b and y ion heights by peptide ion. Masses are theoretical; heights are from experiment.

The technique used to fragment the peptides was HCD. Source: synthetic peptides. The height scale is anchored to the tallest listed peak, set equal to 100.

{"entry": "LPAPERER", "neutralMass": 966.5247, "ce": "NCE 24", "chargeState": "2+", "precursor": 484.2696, "mzs": [175.119, 211.144, 282.181, 343.683, 379.201, 427.728, 460.263, 508.277, 686.358, 757.395, 793.420, 854.448], "intensities": [46, 12, 9, 22, 17, 100, 13, 14, 22, 13, 44, 5], "ion": ["y1", "b2", "b3", "y5++", "y6++", "y7++", "y3", "b5", "y5", "y6", "b7", "y7"]}

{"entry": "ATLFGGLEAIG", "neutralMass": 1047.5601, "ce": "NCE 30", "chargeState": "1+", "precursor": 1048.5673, "mzs": [173.092, 189.123, 260.160, 286.176, 433.245, 490.266, 547.287, 660.372, 763.398, 789.414, 860.451], "intensities": [18, 14, 10, 39, 29, 22, 88, 100, 8, 98, 78], "ion": ["b2", "y2", "y3", "b3", "b4", "b5", "b6", "b7", "y8", "b8", "b9"]}

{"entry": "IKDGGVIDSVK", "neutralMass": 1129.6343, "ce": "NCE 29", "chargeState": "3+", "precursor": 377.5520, "mzs": [147.113, 236.132, 242.186, 246.181, 281.166, 333.213, 357.213, 448.240, 471.256, 509.282, 561.324, 570.325, 660.393, 774.436, 889.463], "intensities": [31, 2, 4, 15, 6, 36, 4, 100, 14, 14, 61, 37, 1, 4, 6], "ion": ["y1", "b5++", "b2", "y2", "y5++", "y3", "b3", "y4", "b5", "y10++", "y5", "b6", "y6", "y8", "y9"]}

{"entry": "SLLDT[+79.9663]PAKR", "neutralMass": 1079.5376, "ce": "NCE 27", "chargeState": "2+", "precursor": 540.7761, "mzs": [175.119, 201.123, 303.214, 314.207, 326.663, 384.176, 429.234, 440.718, 471.304, 497.260, 652.318, 767.345, 880.429, 906.433], "intensities": [27, 64, 6, 14, 3, 13, 8, 100, 52, 17, 15, 46, 54, 4], "ion": ["y1", "b2", "y2", "b3", "y5++", "y6++", "b4", "y7++", "y4", "y8++", "y5", "y6", "y7", "b8"]}

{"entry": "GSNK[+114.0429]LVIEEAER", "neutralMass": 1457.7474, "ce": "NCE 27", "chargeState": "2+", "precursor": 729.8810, "mzs": [175.119, 259.104, 304.162, 375.199, 501.242, 504.241, 600.833, 614.326, 633.284, 657.854, 701.370, 713.394, 746.368, 826.478, 845.436, 955.521, 958.520, 1084.563, 1155.600, 1200.658, 1284.643], "intensities": [8, 1, 3, 12, 26, 18, 21, 35, 50, 19, 14, 31, 98, 14, 100, 6, 73, 4, 2, 7, 3], "ion": ["y1", "b3", "y2", "y3", "b4", "y4", "y9++", "b5", "y5", "y10++", "y11++", "b6", "y6", "b7", "y7", "b8", "y8", "b9", "b10", "y9", "b11"]}

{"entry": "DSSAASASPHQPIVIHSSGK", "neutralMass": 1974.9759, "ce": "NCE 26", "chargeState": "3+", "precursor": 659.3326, "mzs": [147.113, 203.066, 290.098, 291.166, 361.135, 378.198, 432.173, 469.277, 515.257, 519.205, 590.242, 601.836, 628.341, 650.362, 693.878, 727.410, 729.397, 772.913, 808.431, 840.494, 843.950, 887.466, 937.547, 1065.605, 1202.664, 1299.717], "intensities": [1, 16, 9, 2, 12, 5, 12, 4, 6, 3, 2, 13, 6, 31, 22, 5, 26, 98, 100, 1, 47, 42, 24, 3, 1, 1], "ion": ["y1", "b2", "b3", "y3", "b4", "y4", "b5", "y9++", "y5", "b6", "b7", "y11++", "y6", "y12++", "y13++", "y7", "y14++", "y15++", "y16++", "y8", "y17++", "y18++", "y9", "y10", "y11", "y12"]}

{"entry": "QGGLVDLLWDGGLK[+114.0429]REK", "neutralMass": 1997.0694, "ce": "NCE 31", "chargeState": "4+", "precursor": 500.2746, "mzs": [147.113, 243.109, 356.193, 394.243, 401.547, 422.754, 432.257, 439.242, 451.264, 455.261, 508.778, 515.279, 570.288, 601.817, 658.359, 674.394, 683.372, 714.902, 772.415, 796.456, 844.500, 901.521, 1016.548], "intensities": [2, 3, 6, 1, 2, 3, 2, 4, 28, 4, 41, 1, 20, 100, 31, 3, 13, 4, 4, 2, 1, 5, 4], "ion": ["y1", "b3", "b4", "y5++", "y9+++", "y6++", "y3", "y10+++", "y7++", "b5", "y8++", "y12+++", "b6", "y9++", "y10++", "y4", "b7", "y11++", "y12++", "b8", "y6", "y7", "y8"]}

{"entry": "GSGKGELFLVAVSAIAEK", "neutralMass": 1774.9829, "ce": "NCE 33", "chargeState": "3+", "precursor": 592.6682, "mzs": [147.113, 276.155, 330.177, 347.193, 359.211, 388.701, 445.243, 460.277, 494.777, 516.241, 530.295, 531.314, 618.346, 629.325, 717.414, 776.394, 788.451, 887.520, 889.478, 988.546, 1000.604, 1059.583], "intensities": [11, 5, 5, 29, 4, 7, 15, 13, 11, 8, 4, 20, 70, 35, 61, 100, 100, 39, 95, 8, 6, 10], "ion": ["y1", "y2", "b4", "y3", "y7++", "b8++", "b9++", "y4", "b10++", "b6", "b11++", "y5", "y6", "b7", "y7", "b8", "y8", "y9", "b9", "b10", "y10", "b11"]}

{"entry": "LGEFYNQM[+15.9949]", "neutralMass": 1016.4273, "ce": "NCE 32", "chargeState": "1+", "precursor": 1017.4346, "mzs": [166.053, 171.113, 294.112, 300.155, 408.155, 447.224, 571.218, 610.287, 718.286, 724.330, 852.389], "intensities": [24, 33, 69, 97, 100, 40, 27, 18, 6, 25, 14], "ion": ["y1", "b2", "y2", "b3", "y3", "b4", "y4", "b5", "y5", "b6", "b7"]}

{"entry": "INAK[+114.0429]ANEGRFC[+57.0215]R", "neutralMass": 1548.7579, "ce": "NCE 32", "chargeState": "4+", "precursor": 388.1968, "mzs": [175.119, 228.134, 299.171, 335.150, 348.174, 412.695, 428.220, 441.551, 469.717, 482.218, 505.235, 626.304, 661.823], "intensities": [7, 7, 2, 3, 24, 12, 2, 2, 22, 7, 100, 16, 12], "ion": ["y1", "b2", "b3", "y2", "y5++", "y6++", "b7++", "y10+++", "y7++", "y3", "y8++", "y9++", "y10++"]}

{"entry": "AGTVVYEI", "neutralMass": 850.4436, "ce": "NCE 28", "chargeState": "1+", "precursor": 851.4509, "mzs": [230.114, 261.145, 329.182, 424.208, 428.250, 523.276, 591.314, 622.345, 720.356], "intensities": [8, 18, 68, 19, 100, 22, 48, 7, 47], "ion": ["b3", "y2", "b4", "y3", "b5", "y4", "b6", "y5", "b7"]}

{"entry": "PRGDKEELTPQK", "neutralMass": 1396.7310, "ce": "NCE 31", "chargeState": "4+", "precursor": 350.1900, "mzs": [127.584, 147.113, 186.616, 213.608, 237.140, 254.161, 271.468, 275.171, 277.656, 309.163, 311.183, 342.177, 342.845, 372.224, 406.698, 426.210, 434.233, 463.241, 473.272, 513.764, 554.305, 683.347, 812.390], "intensities": [2, 12, 24, 4, 2, 9, 2, 16, 6, 3, 2, 23, 7, 100, 49, 34, 2, 31, 7, 2, 13, 9, 9], "ion": ["b2++", "y1", "y3++", "b4++", "y4++", "b2", "b7+++", "y2", "b5++", "b8+++", "b3", "b6++", "b9+++", "y3", "b7++", "b4", "y11+++", "b8++", "y4", "b9++", "b5", "b6", "b7"]}